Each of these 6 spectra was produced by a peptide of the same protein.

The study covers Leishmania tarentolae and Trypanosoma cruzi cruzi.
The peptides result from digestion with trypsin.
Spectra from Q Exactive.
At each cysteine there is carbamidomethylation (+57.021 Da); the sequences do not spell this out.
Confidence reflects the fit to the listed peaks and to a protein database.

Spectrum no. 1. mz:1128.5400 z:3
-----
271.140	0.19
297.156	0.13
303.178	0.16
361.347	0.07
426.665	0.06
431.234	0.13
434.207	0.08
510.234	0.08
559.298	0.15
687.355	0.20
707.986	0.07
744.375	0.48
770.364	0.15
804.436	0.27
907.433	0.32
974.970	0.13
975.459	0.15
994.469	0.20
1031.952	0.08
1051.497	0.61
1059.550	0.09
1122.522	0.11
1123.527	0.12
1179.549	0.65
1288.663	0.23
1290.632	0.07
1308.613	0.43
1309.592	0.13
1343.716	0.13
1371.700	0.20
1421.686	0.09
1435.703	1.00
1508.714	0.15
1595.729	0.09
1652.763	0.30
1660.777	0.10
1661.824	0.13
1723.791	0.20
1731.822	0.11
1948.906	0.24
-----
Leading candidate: AQAYLTRPSASAAM(ox)PGAAGSSLEGAGSYGGAQQQR, 0.99
Peak annotations: 303.18 y2; 431.23 y3; 559.30 y4; 687.36 y6; 744.38 y7; 907.43 y8; 994.47 y9; 1051.50 y10; 1122.52 y11; 1179.55 y12; 1308.61 y13; 1421.69 y14; 1508.71 y15; 1595.73 y16; 1652.76 y17; 1723.79 y18; 1948.91 y21; 974.97 y21^2; 271.14 b3; 434.21 b4; 804.44 b7; 1059.55 b10; 1288.66 b13; 1435.70 b14; 1731.82 b18; 1371.70 b14-64; 297.16 internal PGAA; 1123.53 y11 M+1

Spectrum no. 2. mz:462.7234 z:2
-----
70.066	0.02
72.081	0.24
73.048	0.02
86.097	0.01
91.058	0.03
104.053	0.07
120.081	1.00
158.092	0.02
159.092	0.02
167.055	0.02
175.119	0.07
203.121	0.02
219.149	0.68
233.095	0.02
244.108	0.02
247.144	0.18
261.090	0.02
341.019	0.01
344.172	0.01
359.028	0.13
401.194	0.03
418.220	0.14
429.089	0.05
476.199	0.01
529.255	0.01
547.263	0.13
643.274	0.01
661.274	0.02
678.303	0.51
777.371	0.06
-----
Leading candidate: FVMEGWR, 0.99
Peak annotations: 175.12 y1; 418.22 y3; 547.26 y4; 678.30 y5; 777.37 y6; 247.14 b2; 158.09 y1-17; 344.17 y2-17; 401.19 y3-17; 529.26 y4-18; 661.27 y5-17; 219.15 a2; 233.10 internal ME-28; 244.11 internal GW; 261.09 internal ME; 72.08 immonium V; 104.05 immonium M; 120.08 immonium F; 159.09 immonium W

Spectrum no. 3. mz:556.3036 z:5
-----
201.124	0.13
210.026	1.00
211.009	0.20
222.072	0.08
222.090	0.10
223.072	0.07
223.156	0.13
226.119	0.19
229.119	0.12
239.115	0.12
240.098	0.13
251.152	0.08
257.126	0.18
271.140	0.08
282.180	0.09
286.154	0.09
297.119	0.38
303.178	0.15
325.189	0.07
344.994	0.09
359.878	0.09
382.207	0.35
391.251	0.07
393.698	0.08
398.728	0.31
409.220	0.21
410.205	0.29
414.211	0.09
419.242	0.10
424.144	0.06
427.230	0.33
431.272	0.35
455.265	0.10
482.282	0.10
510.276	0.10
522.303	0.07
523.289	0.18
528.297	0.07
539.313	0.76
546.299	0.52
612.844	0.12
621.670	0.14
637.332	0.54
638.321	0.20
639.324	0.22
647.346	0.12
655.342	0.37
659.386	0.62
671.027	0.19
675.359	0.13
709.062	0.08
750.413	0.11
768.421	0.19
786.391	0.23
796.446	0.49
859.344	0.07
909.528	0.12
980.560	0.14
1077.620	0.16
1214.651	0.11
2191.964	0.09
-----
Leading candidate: QQGLLDLFERQPQFPAIHIDKAGR, 0.99
Peak annotations: 303.18 y3; 431.27 y4; 546.30 y5; 659.39 y6; 796.45 y7; 398.73 y7^2; 909.53 y8; 455.27 y8^2; 980.56 y9; 1077.62 y10; 539.31 y10^2; 359.88 y10^3; 612.84 y11^2; 621.67 y16^3; 257.13 b2; 427.23 b4; 655.34 b6; 768.42 b7; 528.30 y5-18; 239.12 b2-18; 240.10 b2-17; 297.12 b3-17; 409.22 b4-18; 410.21 b4-17; 522.30 b5-18; 523.29 b5-17; 637.33 b6-18; 638.32 b6-17; 750.41 b7-18; 286.15 a3; 201.12 internal LD-28; 223.16 internal IH-28; 226.12 internal QP; 229.12 internal LD; 251.15 internal IH; 282.18 internal PAI; 414.21 internal ERQ; 419.24 internal PAIH; 510.28 internal RQPQ

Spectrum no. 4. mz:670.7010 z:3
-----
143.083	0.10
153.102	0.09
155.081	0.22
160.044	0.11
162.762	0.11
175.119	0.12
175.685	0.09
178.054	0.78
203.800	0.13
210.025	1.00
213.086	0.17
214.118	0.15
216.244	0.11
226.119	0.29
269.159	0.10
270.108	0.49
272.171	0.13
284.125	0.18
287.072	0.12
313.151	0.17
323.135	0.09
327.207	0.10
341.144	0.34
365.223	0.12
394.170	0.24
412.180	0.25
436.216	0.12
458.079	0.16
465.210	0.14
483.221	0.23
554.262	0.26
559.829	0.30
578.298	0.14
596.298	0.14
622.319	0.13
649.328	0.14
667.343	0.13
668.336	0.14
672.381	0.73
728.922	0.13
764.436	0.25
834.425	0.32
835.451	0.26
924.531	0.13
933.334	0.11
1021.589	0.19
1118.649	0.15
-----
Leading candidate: GPDAAAALPGAPPPGQTLRPR, 0.99
Peak annotations: 175.12 y1; 272.17 y2; 924.53 y8; 1021.59 y9; 1118.65 y10; 559.83 y10^2; 672.38 y13^2; 728.92 y14^2; 764.44 y15^2; 155.08 b2; 270.11 b3; 341.14 b4; 412.18 b5; 483.22 b6; 554.26 b7; 667.34 b8; 323.14 b4-18; 394.17 b5-18; 465.21 b6-18; 649.33 b8-18; 313.15 a4; 143.08 internal AA; 213.09 internal PD; 214.12 internal AAA; 226.12 internal PGA; 284.13 internal PDA

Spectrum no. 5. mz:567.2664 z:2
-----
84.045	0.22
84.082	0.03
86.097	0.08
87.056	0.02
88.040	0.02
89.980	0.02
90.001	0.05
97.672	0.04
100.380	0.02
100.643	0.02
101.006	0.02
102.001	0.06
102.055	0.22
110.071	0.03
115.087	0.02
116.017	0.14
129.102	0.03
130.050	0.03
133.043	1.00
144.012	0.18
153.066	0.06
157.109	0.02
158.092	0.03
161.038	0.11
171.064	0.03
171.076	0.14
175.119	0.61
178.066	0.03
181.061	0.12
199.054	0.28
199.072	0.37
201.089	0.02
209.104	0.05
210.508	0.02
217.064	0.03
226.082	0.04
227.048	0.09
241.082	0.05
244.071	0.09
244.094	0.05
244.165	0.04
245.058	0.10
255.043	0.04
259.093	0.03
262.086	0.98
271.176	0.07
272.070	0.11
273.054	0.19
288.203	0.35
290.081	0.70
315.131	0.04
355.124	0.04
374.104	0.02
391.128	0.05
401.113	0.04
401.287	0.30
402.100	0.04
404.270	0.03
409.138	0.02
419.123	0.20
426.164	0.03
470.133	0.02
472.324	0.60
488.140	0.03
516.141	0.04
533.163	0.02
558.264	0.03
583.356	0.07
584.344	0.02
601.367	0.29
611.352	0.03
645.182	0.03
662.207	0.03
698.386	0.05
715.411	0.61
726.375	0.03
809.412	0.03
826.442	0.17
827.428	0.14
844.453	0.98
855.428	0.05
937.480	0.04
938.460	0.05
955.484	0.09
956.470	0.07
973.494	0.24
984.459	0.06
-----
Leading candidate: CEENEALLR, 0.99
Peak annotations: 175.12 y1; 288.20 y2; 401.29 y3; 472.32 y4; 601.37 y5; 715.41 y6; 844.45 y7; 973.49 y8; 290.08 b2; 419.12 b3; 533.16 b4; 662.21 b5; 157.11 y1-18; 158.09 y1-17; 271.18 y2-17; 583.36 y5-18; 584.34 y5-17; 698.39 y6-17; 826.44 y7-18; 827.43 y7-17; 955.48 y8-18; 956.47 y8-17; 272.07 b2-18; 401.11 b3-18; 516.14 b4-17; 645.18 b5-17; 133.04 a1; 262.09 a2; 391.13 a3; 558.26 p-18^2; 201.09 internal EA; 226.08 internal EN-18; 241.08 internal EE-18; 244.09 internal EN; 259.09 internal EE; 315.13 internal NEA; 84.05 immonium E-18; 86.10 immonium L/I; 87.06 immonium N; 102.06 immonium E

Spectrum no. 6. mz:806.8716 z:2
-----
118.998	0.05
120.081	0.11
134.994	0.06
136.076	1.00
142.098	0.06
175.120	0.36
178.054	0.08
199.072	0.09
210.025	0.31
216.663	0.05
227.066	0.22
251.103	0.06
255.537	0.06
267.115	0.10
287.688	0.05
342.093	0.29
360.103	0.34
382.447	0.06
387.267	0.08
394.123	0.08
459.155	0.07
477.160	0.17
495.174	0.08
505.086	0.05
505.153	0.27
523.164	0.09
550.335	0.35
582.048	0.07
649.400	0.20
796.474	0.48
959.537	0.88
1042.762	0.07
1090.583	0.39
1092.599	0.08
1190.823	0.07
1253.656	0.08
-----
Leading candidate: EDDYMYFVYLVR, 0.99
Peak annotations: 175.12 y1; 387.27 y3; 550.34 y4; 649.40 y5; 796.47 y6; 959.54 y7; 1090.58 y8; 1253.66 y9; 360.10 b3; 523.16 b4; 227.07 b2-18; 342.09 b3-18; 505.15 b4-18; 495.17 a4; 394.12 internal DDY; 120.08 immonium F; 136.08 immonium Y

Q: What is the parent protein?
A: Mitochondrial RNA binding complex 1 subunit (LtaPh_3327400, A0A640KWS6, Leishmania tarentolae).

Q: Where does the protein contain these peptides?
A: GPDAAAALPGAPPPGQTLRPR (220-240), QQGLLDLFERQPQFPAIHIDKAGR (265-288), EDDYMYFVYLVR (385-396), CEENEALLR (492-500), AQAYLTRPSASAAMPGAAGSSLEGAGSYGGAQQQR (522-556), FVMEGWR (786-792).

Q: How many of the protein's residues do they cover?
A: 108 of 845 residues; coverage 13%.